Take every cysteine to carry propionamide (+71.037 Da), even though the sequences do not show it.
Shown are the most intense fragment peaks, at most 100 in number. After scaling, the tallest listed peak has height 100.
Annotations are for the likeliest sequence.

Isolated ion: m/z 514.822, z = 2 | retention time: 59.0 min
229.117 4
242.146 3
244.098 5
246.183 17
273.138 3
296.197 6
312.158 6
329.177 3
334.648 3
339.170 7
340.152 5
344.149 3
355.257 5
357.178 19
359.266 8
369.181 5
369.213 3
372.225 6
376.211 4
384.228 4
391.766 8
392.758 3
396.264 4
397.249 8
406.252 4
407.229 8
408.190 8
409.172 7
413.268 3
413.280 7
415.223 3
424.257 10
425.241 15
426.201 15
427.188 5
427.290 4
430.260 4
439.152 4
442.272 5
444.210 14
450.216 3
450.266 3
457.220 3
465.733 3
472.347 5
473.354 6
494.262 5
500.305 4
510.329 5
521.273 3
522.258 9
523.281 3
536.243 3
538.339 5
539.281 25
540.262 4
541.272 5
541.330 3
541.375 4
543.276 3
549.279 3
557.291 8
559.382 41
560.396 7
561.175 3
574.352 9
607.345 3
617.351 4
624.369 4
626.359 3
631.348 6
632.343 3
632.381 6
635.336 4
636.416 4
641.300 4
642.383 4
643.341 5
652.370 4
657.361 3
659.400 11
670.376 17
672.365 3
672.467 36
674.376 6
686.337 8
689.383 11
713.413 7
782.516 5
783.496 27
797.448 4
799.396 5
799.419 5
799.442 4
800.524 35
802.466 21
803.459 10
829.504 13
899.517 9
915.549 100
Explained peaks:
229.12 b2
246.18 y2
329.18 a3
339.17 b3-H2O
340.15 b3-NH3
357.18 b3
359.27 y3
391.77 y7-H2O++
427.29 internal LSLI
444.21 internal DQLS
472.35 y4
539.28 b5-H2O
540.26 b5-NH3
541.38 y5-H2O
557.29 b5
559.38 y5
642.38 a6
652.37 b6-H2O
670.38 b6
672.47 y6
782.52 y7-H2O
783.50 y7-NH3
800.52 y7
915.55 y8
First choice: IDQLSLIVK
Reliability: almost certain
Competing matches: none
Calculated monoisotopic mass: 1027.6277 Da
Share of listed intensity explained: 49%
Backbone bonds with an ion: 7 of 8
Species: Homo sapiens
Neutral mass: 1027.629 Da
Residues whose order the peaks leave open: V8-K9

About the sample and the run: The sample material stems from Homo sapiens. Sample conditions: material: cerebral cortex; clinical group: chronic traumatic encephalopathy; extract: sarkosyl-insoluble fraction. enzyme=trypsin. What were the spectra measured on? timsTOF Pro.